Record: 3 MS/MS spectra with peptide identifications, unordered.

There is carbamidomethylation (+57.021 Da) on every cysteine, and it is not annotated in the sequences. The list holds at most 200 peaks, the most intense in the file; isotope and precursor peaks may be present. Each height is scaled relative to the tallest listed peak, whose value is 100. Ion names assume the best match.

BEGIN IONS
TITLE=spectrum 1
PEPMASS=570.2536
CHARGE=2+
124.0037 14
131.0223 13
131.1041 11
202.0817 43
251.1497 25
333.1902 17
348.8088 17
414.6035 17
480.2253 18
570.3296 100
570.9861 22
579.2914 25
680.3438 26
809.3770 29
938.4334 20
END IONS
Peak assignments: 202.0817 -> b2; 333.1902 -> y3; 480.2253 -> y4; 579.2914 -> y5; 680.3438 -> y6; 809.3770 -> y7; 938.4334 -> y8
Potential peptides:
1. SNEETVM[Oxidation]SAR: very strong, 99%

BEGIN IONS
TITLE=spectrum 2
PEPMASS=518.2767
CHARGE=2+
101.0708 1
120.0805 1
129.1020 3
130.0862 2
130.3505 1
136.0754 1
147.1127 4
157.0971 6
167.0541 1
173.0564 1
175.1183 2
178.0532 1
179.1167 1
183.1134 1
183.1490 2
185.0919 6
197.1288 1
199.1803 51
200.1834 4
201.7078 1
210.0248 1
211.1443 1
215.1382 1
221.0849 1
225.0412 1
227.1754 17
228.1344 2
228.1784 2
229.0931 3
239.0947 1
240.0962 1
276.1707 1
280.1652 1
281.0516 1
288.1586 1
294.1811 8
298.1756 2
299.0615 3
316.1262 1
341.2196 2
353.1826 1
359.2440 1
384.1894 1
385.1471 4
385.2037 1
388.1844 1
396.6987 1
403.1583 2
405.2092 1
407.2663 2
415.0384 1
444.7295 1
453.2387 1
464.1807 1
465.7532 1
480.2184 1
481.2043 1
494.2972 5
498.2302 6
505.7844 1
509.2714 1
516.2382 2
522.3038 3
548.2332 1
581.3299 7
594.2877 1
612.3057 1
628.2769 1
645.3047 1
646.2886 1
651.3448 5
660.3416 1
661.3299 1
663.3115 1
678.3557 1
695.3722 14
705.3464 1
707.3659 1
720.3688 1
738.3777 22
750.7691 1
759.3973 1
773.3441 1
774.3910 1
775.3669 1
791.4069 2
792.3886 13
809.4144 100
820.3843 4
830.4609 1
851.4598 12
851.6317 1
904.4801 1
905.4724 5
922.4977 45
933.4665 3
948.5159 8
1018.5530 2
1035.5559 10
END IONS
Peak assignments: 136.0754 -> Imm-Y; 157.0971 -> a2; 175.1183 -> y1; 185.0919 -> b2; 280.1652 -> b3-H2O; 298.1756 -> b3; 359.2440 -> y3; 385.2037 -> b4; 465.7532 -> y8-H2O²⁺; 509.2714 -> precursor-H2O²⁺; 522.3038 -> y4; 651.3448 -> y5; 720.3688 -> y6-H2O; 738.3777 -> y6; 851.4598 -> y7; 948.5159 -> y8
Potential peptides:
1. SPLSEYALR: very strong, 99%

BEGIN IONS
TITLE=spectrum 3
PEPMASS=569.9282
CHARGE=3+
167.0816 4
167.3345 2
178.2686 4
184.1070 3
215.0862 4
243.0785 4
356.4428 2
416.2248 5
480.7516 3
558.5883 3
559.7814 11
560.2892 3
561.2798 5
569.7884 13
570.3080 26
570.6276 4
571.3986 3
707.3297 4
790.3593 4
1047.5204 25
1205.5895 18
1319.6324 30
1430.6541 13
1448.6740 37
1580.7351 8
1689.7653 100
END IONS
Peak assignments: 243.0785 -> b2-NH3; 416.2248 -> y8²⁺; 480.7516 -> y9²⁺; 559.7814 -> y11²⁺; 790.3593 -> y15²⁺; 1047.5204 -> y10; 1205.5895 -> y12; 1319.6324 -> y13; 1430.6541 -> y14-H2O; 1448.6740 -> y14
Potential peptides:
1. QMENSASESASARPSR: very strong, 99%

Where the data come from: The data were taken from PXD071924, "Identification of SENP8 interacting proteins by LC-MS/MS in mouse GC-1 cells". Sample organism: Mus musculus. Proteins were cut into peptides with trypsin. Data were collected on Orbitrap Fusion Lumos. Fragment peaks have been charge-reduced to 1+ wherever their charge could be determined.